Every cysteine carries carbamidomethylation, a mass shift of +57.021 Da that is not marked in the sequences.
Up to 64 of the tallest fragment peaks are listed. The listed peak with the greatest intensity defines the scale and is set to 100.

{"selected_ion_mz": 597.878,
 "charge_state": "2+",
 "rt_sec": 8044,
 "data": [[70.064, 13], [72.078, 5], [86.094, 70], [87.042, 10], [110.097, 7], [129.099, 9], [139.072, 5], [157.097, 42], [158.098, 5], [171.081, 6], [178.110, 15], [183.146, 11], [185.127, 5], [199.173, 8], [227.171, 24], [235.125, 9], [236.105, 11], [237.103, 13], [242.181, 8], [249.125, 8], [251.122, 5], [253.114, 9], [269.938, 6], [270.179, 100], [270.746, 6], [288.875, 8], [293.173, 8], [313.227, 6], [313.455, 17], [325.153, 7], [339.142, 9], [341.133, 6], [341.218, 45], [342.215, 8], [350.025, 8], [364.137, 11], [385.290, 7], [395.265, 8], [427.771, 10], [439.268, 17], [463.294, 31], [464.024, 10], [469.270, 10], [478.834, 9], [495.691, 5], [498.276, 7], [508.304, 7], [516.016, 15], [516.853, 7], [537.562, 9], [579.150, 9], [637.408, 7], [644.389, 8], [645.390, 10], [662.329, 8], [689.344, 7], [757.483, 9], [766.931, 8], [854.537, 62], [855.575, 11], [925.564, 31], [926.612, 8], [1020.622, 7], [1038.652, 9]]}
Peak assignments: 644.389 is y6, 757.483 is y7, 854.537 is y8, 427.771 is y8++, 925.564 is y9, 463.294 is y9++, 1038.652 is y10, 157.097 is b1, 270.179 is b2, 341.218 is b3, 313.227 is a3, 185.127 is internal IA, 395.265 is internal IAPI, 70.064 is imm(P), 86.094 is imm(L/I)
Rank 1: (carb)-LIAPILAELAK (prob. 0.85)
Elemental formula: C56H99N13O15
Calculated mass: 1193.7384 Da
Explained intensity: 51%
Cleavages seen: 5 of 10
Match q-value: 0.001
Neutral mass: 1193.741 Da

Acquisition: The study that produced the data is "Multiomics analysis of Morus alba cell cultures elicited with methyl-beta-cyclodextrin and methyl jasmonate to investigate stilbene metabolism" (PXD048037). Taxon: Morus alba. Experimental condition: material: suspension culture cells; extract: total protein, phenol extraction, tryptic digest. Proteins were digested with trypsin. For these measurements the instrument was 6550 iFunnel Q-TOF LC/MS and fragmentation was done by CID.